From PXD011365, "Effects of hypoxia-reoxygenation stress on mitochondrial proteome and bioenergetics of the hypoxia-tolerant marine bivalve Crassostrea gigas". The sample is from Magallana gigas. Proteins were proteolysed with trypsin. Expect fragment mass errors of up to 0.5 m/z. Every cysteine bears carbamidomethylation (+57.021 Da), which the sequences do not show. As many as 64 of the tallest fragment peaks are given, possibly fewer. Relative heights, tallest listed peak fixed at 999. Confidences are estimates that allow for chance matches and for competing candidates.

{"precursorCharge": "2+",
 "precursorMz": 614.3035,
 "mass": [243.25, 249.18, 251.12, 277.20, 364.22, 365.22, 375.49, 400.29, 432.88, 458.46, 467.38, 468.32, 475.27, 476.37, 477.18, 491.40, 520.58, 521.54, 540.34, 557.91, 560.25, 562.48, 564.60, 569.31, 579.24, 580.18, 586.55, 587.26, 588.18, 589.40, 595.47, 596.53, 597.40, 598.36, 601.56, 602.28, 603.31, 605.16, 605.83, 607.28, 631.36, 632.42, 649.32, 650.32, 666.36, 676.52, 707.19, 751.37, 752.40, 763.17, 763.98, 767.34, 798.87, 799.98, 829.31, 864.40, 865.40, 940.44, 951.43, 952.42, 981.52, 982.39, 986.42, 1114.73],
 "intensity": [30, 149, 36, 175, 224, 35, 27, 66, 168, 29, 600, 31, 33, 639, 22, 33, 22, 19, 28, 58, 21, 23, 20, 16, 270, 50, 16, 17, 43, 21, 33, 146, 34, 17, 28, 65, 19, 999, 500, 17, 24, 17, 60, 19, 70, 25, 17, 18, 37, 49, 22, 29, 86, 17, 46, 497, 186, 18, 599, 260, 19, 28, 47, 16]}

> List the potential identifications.
IYSPTSPGSYR
Posterior probability: 0.99
Also possible: n/a

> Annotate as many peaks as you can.
y5 = 579.24; y6 = 666.36; y7 = 767.34; y8 = 864.40; y8(2+) = 432.88; y9 = 951.43; y9(2+) = 476.37; y10(2+) = 557.91; b2 = 277.20; b3 = 364.22; y9-H2O(2+) = 467.38; b6-H2O = 631.36; a2 = 249.18; prec-H2O(2+) = 605.16; b3 isotope = 365.22; y5 isotope = 580.18; y8 isotope = 865.40; y9 isotope = 952.42

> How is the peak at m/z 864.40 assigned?
The identity of the m/z 864.40 peak is y8: the last 8 residues (PTSPGSYR), charge 1+.